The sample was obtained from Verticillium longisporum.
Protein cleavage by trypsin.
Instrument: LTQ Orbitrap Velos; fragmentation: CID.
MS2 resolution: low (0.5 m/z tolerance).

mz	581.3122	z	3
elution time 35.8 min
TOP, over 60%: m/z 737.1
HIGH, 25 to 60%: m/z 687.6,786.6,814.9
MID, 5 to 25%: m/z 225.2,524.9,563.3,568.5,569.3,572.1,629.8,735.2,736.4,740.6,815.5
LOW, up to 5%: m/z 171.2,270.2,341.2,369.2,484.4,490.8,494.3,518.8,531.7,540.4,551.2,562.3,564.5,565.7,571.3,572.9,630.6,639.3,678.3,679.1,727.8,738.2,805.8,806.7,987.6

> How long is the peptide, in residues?
Its length is 17 residues.

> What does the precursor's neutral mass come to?
1740.915 Da, obtained as 3 × (m/z − 1.00728).

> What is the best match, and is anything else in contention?
- IGVVDTGIAYNHNALGK | 99%

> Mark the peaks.
737.1 y14^2 | 687.6 y13^2 | 786.6 y15^2 | 814.9 y16^2 | 629.8 y12^2 | 270.2 b3 | 369.2 b4 | 494.3 y9^2 | 987.6 y9 | 639.3 y6 | 171.2 b2

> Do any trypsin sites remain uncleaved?
None.

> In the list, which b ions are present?
b2, b3 and b4.

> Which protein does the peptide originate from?
Uncharacterized protein (BN1723_015400, A0A0G4MXP8), residues 145 to 161; number of other genes with the same peptide: 4.

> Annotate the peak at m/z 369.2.
The ion b4 gives the peak at m/z 369.2; it corresponds to the first 4 residues (IGVV), charge 1+.